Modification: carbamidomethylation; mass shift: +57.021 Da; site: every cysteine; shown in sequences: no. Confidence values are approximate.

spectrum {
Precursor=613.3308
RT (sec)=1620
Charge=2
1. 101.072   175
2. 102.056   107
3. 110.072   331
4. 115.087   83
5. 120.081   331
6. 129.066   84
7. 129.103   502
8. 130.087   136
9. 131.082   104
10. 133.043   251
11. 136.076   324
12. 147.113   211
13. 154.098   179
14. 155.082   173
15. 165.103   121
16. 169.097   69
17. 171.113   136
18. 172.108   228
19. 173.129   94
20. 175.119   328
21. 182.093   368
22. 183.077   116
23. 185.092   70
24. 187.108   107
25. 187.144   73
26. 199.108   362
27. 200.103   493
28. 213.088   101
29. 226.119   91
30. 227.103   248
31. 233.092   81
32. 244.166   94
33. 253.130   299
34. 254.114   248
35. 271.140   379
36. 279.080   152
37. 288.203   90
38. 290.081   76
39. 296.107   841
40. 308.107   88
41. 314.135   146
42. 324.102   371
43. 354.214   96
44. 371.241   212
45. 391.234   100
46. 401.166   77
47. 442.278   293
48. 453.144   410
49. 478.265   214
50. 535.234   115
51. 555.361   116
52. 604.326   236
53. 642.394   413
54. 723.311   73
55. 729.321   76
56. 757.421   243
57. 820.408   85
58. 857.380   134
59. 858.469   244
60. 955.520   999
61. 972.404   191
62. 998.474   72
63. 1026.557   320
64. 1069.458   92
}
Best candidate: QAAPTDSIAPVR, firm
Molecular formula: C52H88N16O18; Error: +0.6 ppm; Matched intensity: 50%; Bond coverage: 9 of 11; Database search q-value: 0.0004; Source protein: Uncharacterized protein LOC116290605 isoform X1 (LOC116290605, A0A6P8HLL6); Position in protein: 222-233; Measured neutral mass: 1224.647 Da; Order taken from the database: Q1-A2, P10-V11
Fragment ions: 101.072: a1+; 169.097: int AP; 171.113: int PT-CO; 172.108: a2+; 175.119: y1+; 182.093: b2-H2O+; 183.077: b2-NH3+; 199.108: int PT; 200.103: b2+; 253.130: b3-H2O+; 254.114: b3-NH3+; 271.140: b3+; 314.135: int PTD; 354.214: y3-NH3+; 371.241: y3+; 401.166: int PTDS; 442.278: y4+; 478.265: y9++; 555.361: y5+; 604.326: p-H2O++; 642.394: y6+; 757.421: y7+; 858.469: y8+; 955.520: y9+; 1026.557: y10+

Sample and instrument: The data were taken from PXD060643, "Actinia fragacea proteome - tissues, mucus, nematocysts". Taxon: Actinia fragacea. The digestion used trypsin. Note that the data were acquired on Q Exactive HF with HCD fragmentation.